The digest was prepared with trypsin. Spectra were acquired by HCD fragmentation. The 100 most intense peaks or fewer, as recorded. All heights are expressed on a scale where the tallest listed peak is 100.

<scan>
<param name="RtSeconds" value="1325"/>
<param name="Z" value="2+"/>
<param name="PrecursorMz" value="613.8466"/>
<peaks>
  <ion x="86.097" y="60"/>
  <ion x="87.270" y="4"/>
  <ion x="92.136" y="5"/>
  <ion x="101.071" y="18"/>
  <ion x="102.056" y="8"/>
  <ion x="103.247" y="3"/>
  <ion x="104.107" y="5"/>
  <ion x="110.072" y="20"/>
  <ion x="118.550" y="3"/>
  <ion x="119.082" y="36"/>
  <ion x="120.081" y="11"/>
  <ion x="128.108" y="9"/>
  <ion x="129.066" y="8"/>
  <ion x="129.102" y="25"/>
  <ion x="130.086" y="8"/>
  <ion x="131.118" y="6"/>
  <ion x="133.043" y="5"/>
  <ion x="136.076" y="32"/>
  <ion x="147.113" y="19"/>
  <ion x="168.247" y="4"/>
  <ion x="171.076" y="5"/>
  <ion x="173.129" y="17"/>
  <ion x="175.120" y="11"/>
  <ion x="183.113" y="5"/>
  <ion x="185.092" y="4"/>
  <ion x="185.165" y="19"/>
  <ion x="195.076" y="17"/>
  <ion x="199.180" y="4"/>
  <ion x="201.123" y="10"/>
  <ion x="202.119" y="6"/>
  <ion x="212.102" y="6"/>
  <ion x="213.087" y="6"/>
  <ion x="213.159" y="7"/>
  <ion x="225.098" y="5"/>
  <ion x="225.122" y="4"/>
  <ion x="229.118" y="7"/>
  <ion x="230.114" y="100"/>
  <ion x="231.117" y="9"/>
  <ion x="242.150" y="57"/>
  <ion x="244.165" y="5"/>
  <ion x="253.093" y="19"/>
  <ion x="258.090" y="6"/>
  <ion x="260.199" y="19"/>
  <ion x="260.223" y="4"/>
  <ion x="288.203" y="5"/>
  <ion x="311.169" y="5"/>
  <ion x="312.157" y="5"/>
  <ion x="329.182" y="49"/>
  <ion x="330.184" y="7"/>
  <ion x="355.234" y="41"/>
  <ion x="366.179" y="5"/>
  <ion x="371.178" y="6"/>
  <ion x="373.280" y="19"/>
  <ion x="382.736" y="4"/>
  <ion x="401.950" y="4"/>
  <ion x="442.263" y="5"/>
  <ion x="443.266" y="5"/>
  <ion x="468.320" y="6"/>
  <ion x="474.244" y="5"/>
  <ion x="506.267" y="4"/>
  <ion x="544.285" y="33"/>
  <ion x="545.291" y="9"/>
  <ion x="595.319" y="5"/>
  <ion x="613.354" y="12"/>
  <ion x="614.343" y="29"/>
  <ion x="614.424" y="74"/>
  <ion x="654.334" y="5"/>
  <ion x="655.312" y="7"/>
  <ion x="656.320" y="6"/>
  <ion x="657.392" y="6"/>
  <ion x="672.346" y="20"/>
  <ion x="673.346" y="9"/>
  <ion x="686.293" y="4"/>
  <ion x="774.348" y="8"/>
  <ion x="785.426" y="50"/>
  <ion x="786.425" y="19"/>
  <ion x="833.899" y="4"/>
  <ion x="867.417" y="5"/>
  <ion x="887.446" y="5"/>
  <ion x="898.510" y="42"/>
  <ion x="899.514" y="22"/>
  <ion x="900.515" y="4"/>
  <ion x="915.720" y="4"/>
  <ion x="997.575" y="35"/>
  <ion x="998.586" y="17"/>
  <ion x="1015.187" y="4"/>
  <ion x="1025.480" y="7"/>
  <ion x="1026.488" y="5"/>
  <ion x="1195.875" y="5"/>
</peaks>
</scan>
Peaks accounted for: immonium L/I at 86.10, immonium Q at 101.07, y1 at 175.12, internal VI-CO at 185.17, a2 at 202.12, b2-H2O at 212.10, b2-NH3 at 213.09, internal VI at 213.16, b2 at 230.11, b2 M+1 at 231.12, internal IQ at 242.15, b3-H2O at 311.17, b3-NH3 at 312.16, b3 at 329.18, b3 M+1 at 330.18, internal IIQ at 355.23, b4 at 442.26, y5 at 544.29, y5 M+1 at 545.29, y6-H2O at 654.33, y6-NH3 at 655.31, y6-NH3 M+1 at 656.32, y6 at 672.35, y6 M+1 at 673.35, y7 at 785.43, y7 M+1 at 786.43, y8 at 898.51, y8 M+1 at 899.51, y8 M+2 at 900.52, y9 at 997.58, y9 M+1 at 998.59
Top candidate: TQVIIQPNASR
ID confidence: 99%
Close rivals: none close
PTMs: none; Calculated mass: 1225.6779 Da; Precursor mass error: +0.6 ppm; Share of listed intensity explained: 54%; Cleavages seen: 6 of 10; Order taken from the database: T1-Q2, P7-S10